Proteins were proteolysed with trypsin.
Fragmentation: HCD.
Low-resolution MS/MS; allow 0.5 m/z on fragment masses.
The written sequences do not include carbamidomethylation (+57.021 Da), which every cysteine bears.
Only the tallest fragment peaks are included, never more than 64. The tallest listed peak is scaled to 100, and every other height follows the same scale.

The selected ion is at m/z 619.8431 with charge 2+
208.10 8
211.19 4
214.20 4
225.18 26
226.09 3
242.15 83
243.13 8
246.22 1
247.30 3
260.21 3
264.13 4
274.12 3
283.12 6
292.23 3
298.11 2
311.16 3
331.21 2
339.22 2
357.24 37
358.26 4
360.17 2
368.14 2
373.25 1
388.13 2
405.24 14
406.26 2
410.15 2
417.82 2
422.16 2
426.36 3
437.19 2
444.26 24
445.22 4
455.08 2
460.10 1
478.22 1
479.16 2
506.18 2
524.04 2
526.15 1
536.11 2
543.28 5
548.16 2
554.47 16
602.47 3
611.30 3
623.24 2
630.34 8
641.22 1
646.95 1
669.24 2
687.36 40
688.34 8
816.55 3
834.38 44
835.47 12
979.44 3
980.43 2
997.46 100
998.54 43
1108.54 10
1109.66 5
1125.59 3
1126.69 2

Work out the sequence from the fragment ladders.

The precursor, m/z 619.8431 with charge state 2+, has neutral mass 1237.672 Da.

y-ion series, C-terminus onward, starting at 19.018 (water plus a proton):
y2 260.21: +241.19 = a gap consistent with K/Q + L/I
y3 357.24: +97.03 = P
y4 444.26: +87.02 = S
y5 543.28: +99.02 = V
y6 630.34: +87.06 = S
y7 687.36: +57.02 = G
y8 834.38: +147.02 = F
y9 997.46: +163.08 = Y
y10 1125.59: +128.13 = K/Q
Interval from the last y ion to the full peptide (MH+): 113.09 = L/I

Take a proton (1.007) as the start and read the b series from the N-terminus:
b2 242.15: +241.14 = a gap consistent with K/Q + L/I
b3 405.24: +163.09 = Y
b? 979.44: +574.20 = a gap that this step does not resolve
Delta mass, final b ion to full peptide (MH+ minus water): 241.23 = a gap consistent with K/Q + L/I

The steps fix L(K/Q)YFGSVSP[241.19 Da], where a mass stands for residues that they leave open. Leu and Ile weigh the same, so both are written L.

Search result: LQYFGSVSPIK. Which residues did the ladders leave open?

IK accounts for the 241.19 gap (calc. 241.179).
Peptide mass: 1237.671 Da (calculated).

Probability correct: 99%
Fragment assignments: a2 214.20 | b2-NH3 225.18 | b2 242.15 | y2 260.21 | y3-H2O 339.22 | y3 357.24 | y3 iso1 358.26 | b3-NH3 388.13 | b3 405.24 | b3 iso1 406.26 | y8^2 417.82 | y4-H2O 426.36 | y4 444.26 | y4 iso1 445.22 | y5 543.28 | y10-H2O^2 554.47 | y6 630.34 | y7 687.36 | y7 iso1 688.34 | y8-H2O 816.55 | y8 834.38 | y8 iso1 835.47 | b9 979.44 | y9 997.46 | y9 iso1 998.54 | y10-NH3 1108.54 | y10-NH3 iso1 1109.66 | y10 1125.59 | y10 iso1 1126.69